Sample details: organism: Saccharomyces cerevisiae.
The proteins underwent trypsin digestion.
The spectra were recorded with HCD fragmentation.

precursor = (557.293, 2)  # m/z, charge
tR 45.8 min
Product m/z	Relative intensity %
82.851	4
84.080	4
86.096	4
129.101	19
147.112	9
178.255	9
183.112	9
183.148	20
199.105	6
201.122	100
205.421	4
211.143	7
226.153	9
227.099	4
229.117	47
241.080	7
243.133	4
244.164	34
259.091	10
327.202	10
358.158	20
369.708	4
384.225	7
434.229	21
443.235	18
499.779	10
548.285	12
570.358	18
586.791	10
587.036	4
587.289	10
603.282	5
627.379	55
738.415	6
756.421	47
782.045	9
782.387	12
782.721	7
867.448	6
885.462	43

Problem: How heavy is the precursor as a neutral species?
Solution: Take the m/z, subtract 1.00728, multiply what remains by 2, and you get 1112.571 Da.

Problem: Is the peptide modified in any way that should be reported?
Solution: No modifications to list.

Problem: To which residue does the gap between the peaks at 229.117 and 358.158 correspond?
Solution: The spacing comes out at 129.041. That corresponds to glutamate (E), residue mass 129.043.

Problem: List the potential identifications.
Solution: DLEEGPTKPK
Reliability: 99%
Other contenders: none found

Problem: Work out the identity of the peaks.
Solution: 84.080: K-NH3 immonium | 86.096: L/I immonium | 129.101: y1-H2O | 147.112: y1 | 199.105: PT internal | 201.122: a2 | 226.153: y2-H2O | 229.117: b2 | 241.080: EE-H2O internal | 243.133: LE internal | 244.164: y2 | 259.091: EE internal | 327.202: PTK internal | 358.158: b3 | 369.708: y7-H2O^2 | 384.225: GPTK internal | 434.229: y8-H2O^2 | 443.235: y8^2 | 499.779: y9^2 | 548.285: parent-H2O^2 | 570.358: y5 | 627.379: y6 | 738.415: y7-H2O | 756.421: y7 | 867.448: y8-H2O | 885.462: y8